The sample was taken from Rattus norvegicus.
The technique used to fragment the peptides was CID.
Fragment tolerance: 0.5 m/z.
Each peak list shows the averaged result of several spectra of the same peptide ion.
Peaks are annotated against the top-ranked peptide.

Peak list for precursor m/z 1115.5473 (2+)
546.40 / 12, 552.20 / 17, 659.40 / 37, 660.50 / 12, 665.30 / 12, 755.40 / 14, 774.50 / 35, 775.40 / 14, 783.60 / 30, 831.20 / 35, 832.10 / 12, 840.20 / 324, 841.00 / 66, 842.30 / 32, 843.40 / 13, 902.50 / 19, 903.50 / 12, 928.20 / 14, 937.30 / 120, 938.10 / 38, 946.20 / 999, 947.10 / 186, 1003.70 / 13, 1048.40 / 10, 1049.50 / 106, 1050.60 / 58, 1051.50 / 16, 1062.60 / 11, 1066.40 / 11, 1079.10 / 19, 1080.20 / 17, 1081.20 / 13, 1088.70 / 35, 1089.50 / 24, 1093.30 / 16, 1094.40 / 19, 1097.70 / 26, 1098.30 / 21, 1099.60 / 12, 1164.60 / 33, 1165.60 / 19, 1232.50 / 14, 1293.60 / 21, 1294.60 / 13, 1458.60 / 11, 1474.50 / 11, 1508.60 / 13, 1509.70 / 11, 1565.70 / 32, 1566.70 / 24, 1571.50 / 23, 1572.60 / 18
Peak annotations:
* 659.40 = y6
* 902.50 = y8
* 1049.50 = y9
* 1164.60 = y10
* 1293.60 = y11
* 1565.70 = y14
* 783.60 = y14 2+
* 840.20 = y15 2+
* 946.20 = y17 2+
* 937.30 = b9
* 1066.40 = b10
* 1571.50 = b14
* 660.50 = y6 iso1
* 903.50 = y8 iso1
* 1050.60 = y9 iso1
* 1165.60 = y10 iso1
* 1294.60 = y11 iso1
* 1566.70 = y14 iso1
* 1572.60 = b14 iso1
Interpretation: Q(-17.03)IDPDLGSQEDFKDLLQSAK
Est. probability: 99%
Modifications: cyclisation to pyroglutamate on Q1
Monoisotopic mass: 2229.0801 Da
Explained intensity: 70%
Bonds covered: 8 of 19
Organism: Rattus norvegicus